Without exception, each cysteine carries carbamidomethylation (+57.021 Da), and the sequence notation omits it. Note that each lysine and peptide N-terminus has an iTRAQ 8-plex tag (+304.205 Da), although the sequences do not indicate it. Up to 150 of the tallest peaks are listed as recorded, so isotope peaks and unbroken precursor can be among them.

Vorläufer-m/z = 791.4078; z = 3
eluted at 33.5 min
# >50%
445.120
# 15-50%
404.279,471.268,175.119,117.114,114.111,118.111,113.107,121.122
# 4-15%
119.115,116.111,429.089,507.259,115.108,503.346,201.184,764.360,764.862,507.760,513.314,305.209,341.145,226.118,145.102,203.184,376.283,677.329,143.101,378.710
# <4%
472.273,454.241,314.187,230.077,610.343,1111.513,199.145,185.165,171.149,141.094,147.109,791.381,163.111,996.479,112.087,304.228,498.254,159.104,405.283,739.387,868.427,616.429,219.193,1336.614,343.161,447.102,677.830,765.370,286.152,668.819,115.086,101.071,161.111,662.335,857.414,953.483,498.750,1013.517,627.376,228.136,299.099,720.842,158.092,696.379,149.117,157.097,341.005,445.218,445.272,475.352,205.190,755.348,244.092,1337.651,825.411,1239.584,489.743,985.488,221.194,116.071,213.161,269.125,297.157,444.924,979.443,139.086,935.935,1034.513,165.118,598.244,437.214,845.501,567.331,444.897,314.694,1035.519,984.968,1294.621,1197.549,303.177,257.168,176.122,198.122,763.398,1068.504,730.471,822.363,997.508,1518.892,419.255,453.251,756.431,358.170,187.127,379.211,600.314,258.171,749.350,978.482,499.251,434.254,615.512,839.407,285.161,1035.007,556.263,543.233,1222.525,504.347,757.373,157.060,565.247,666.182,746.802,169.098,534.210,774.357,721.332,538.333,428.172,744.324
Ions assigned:
101.07  imm Q
112.09  imm R-17
113.11  reporter ion
114.11  reporter ion
115.11  reporter ion
116.11  reporter ion
117.11  reporter ion
118.11  reporter ion
119.12  reporter ion
121.12  reporter ion
158.09  y1-17
175.12  y1
176.12  y1 iso1
285.16  y2-18
286.15  y2-17
297.16  internal PAQ
303.18  y2
305.21  cleaved tag
314.19  y5^2
314.69  y5^2 iso1
341.15  internal PQD
343.16  internal LND
376.28  a1
378.71  y6^2
379.21  y6^2 iso1
404.28  b1
405.28  b1 iso1
428.17  internal SPQD
453.25  y4-18
454.24  y4-17
471.27  y4
472.27  y4 iso1
475.35  a2
498.25  y8-18^2
498.75  y8-18^2 iso1
499.25  y8-18^2 iso2
503.35  b2
504.35  b2 iso1
507.26  y8^2
507.76  y8^2 iso1
556.26  y9-17^2
598.24  internal PQDQE
610.34  y5-17
616.43  b3
627.38  y5
668.82  y11-17^2
677.33  y11^2
677.83  y11^2 iso1
720.84  y12^2
721.33  y12^2 iso1
730.47  b4
739.39  y6-17
755.35  y13-18^2
764.36  y13^2
764.86  y13^2 iso1
765.37  y13^2 iso2
845.50  b5
868.43  y7-17
984.97  y17^2
996.48  y8-17
1013.52  y8
1111.51  y9-17
1239.58  y10-17
1336.61  y11-17
Shortlist:
1) VVLNDSSPQDQEERPAQR, probability 99%
Modified residues: only the fixed ones
Precursor error: -0.8 ppm
Protein: Traf3 interacting protein 2 (Traf3ip2, A0A8I5ZS21)
Residues: 308-325
Observed mass: 2371.202 Da
Order not fixed by the main ion series: P8-D10, Q11-E12, P15-A16

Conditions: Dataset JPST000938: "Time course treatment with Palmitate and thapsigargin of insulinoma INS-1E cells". The specimen is from Rattus rattus. Sample details: material: INS-1E insulinoma cells; strain: INS-1E. Peptides were produced with trypsin as the protease. For these measurements the instrument was LTQ Orbitrap Velos and fragmentation was done by HCD.